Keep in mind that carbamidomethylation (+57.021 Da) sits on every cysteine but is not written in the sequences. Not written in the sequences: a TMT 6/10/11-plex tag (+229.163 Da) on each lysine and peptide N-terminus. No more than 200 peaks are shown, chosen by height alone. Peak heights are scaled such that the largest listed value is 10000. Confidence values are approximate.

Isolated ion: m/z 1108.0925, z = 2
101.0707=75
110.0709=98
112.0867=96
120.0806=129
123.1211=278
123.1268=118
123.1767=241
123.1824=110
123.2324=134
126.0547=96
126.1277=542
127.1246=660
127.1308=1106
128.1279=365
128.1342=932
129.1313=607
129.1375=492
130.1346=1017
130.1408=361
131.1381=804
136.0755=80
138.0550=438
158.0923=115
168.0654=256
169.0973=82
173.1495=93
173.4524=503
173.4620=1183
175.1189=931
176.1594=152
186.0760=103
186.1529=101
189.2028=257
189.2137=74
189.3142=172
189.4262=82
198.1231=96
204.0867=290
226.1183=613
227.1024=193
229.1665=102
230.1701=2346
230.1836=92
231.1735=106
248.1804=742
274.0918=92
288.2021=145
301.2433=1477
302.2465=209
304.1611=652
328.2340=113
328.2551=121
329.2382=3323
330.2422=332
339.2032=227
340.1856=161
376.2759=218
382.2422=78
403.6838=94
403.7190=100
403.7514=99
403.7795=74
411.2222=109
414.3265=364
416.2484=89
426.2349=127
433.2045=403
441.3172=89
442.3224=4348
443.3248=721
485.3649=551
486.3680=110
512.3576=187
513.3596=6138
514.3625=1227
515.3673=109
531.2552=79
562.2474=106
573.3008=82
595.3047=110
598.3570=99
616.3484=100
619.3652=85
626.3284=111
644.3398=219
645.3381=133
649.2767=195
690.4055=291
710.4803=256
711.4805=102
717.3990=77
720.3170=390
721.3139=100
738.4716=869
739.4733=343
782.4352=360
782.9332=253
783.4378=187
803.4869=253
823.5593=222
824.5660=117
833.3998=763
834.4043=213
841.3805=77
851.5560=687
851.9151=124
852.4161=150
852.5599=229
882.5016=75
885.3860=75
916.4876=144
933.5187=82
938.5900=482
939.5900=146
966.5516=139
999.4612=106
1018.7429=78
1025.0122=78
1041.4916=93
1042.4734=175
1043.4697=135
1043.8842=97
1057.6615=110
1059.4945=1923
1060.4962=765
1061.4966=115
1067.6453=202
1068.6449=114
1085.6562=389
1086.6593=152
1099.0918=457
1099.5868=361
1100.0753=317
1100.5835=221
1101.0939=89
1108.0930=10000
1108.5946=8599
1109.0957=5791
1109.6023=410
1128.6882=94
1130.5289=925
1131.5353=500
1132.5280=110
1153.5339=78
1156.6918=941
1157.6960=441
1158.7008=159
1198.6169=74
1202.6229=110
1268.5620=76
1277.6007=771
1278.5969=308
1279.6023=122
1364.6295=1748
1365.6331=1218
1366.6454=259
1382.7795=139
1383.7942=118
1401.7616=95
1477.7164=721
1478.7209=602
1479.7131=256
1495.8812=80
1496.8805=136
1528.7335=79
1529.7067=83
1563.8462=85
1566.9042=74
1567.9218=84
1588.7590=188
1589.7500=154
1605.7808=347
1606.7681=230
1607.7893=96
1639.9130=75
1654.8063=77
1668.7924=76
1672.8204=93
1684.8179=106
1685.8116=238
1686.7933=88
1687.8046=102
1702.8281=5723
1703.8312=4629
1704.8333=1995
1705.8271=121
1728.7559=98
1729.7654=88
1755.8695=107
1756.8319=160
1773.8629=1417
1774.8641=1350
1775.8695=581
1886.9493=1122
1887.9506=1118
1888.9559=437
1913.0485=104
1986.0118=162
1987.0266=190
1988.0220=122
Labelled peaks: 175.1189: y1 +R, 304.1611: y2 +E, 433.2045: y3 +E, 562.2474: y4 +E, 649.2767: y5 +S, 720.3170: y6 +A, 833.3998: y7 +I, 1059.4945: y9 +PE, 1130.5289: y10 +A, 1277.6007: y11 +F, 1364.6295: y12 +S, 1477.7164: y13 +I, 1605.7808: y14 +Q, 1702.8281: y15 +P, 851.9151: y15^2, 1773.8629: y16 +A, 1886.9493: y17 +L, 329.2382: b1 +V, 442.3224: b2 +L, 513.3596: b3 +A, 738.4716: b5 +PQ, 851.5560: b6 +I, 938.5900: b7 +S, 1085.6562: b8 +F, 1156.6918: b9 +A, 1382.7795: b11 +PE, 1495.8812: b12 +I, 1566.9042: b13 +A, 158.0923: y1-NH3, 1041.4916: y9-H2O, 1042.4734: y9-NH3, 1588.7590: y14-NH3, 1684.8179: y15-H2O, 1685.8116: y15-NH3, 1755.8695: y16-H2O, 1756.8319: y16-NH3, 1067.6453: b8-H2O, 301.2433: a1, 414.3265: a2, 485.3649: a3, 710.4803: a5, 823.5593: a6, 1057.6615: a8, 1099.0918: parent-H2O^2, 1108.0930: parent^2, 169.0973: int(AP), 198.1231: int(PQ-CO), 226.1183: int(PQ), 227.1024: int(PE), 339.2032: int(PQI), 340.1856: int(PEI), 411.2222: int(APEI), 426.2349: int(PQIS), 573.3008: int(PQISF), 644.3398: int(PQISFA), 101.0707: imm. Q, 112.0867: imm. R-NH3, 120.0806: imm. F, 230.1701: whole tag, 126.1277: tag reporter, 127.1246: tag reporter, 127.1308: tag reporter, 128.1279: tag reporter, 128.1342: tag reporter, 129.1313: tag reporter, 129.1375: tag reporter, 130.1346: tag reporter, 130.1408: tag reporter, 131.1381: tag reporter, 231.1735: whole tag 13C, 302.2465: a1 13C, 330.2422: b1 13C, 443.3248: b2 13C, 486.3680: a3 13C, 514.3625: b3 13C, 515.3673: b3 13C2, 645.3381: int(PQISFA) 13C, 711.4805: a5 13C, 721.3139: y6 13C, 739.4733: b5 13C, 824.5660: a6 13C, 834.4043: y7 13C, 852.4161: y15^2 13C, 852.5599: b6 13C, 939.5900: b7 13C, 1043.4697: y9-NH3 13C, 1060.4962: y9 13C, 1061.4966: y9 13C2, 1068.6449: b8-H2O 13C, 1086.6593: b8 13C, 1099.5868: parent-H2O^2 13C, 1108.5946: parent^2 13C, 1109.0957: parent^2 13C2, 1109.6023: parent^2 13C3, 1131.5353: y10 13C, 1157.6960: b9 13C, 1158.7008: b9 13C2, 1278.5969: y11 13C, 1279.6023: y11 13C2, 1365.6331: y12 13C, 1366.6454: y12 13C2, 1383.7942: b11 13C, 1478.7209: y13 13C, 1479.7131: y13 13C2, 1496.8805: b12 13C, 1589.7500: y14-NH3 13C, 1703.8312: y15 13C, 1704.8333: y15 13C2, 1705.8271: y15 13C3, 1774.8641: y16 13C, 1775.8695: y16 13C2, 1887.9506: y17 13C, 1888.9559: y17 13C2
Putative peptide: VLAPQISFAPEIASEEER (prob. 99%)
Molecular formula: C96[13C]4H160N23[15N]O32 | Theoretical neutral mass: 2214.1735 Da | Precursor error: -1.4 ppm | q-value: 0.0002 | Order not shown by the fragments: P10-E11

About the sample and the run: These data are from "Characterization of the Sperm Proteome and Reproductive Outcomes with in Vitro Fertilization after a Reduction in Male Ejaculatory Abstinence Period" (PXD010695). This one is from Homo sapiens. Sample details: material: sperm from semen; clinical group: normal. Digestion: trypsin. Fragmentation: HCD; instrument: Orbitrap Fusion.